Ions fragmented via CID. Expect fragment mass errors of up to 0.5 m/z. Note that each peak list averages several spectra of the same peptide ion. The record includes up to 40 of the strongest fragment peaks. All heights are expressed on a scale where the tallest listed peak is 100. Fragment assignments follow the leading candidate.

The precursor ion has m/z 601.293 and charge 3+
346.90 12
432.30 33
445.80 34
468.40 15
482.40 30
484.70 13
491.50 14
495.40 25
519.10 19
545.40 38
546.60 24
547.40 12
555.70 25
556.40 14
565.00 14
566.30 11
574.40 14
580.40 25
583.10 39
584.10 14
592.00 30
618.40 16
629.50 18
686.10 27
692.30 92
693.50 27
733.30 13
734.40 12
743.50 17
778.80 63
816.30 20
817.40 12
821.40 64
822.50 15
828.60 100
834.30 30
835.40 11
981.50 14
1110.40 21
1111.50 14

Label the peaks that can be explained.
346.90: y6 2+ | 432.30: y4 | 482.40: b9-H2O 2+ | 484.70: y8 2+ | 491.50: b9 2+ | 519.10: b5 | 545.40: y5 | 555.70: b10 2+ | 618.40: b6 | 629.50: b11 2+ | 686.10: b12 2+ | 692.30: y6 | 733.30: b7 | 743.50: b13 2+ or y13-H2O 2+ | 778.80: b14 2+ | 816.30: b8-H2O | 817.40: b8-H2O iso1 | 821.40: y7 | 822.50: y7 iso1 | 828.60: b15 2+ | 834.30: b8 | 835.40: b8 iso1 | 981.50: b9 | 1110.40: b10 | 1111.50: b10 iso1

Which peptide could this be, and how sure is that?
SPNGYVDTFEFLDAVK
Probability: 99%
Could also be: none close

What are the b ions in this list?
b5, b6, b7, b8, b9, b10, b11, b12, b14 and b15.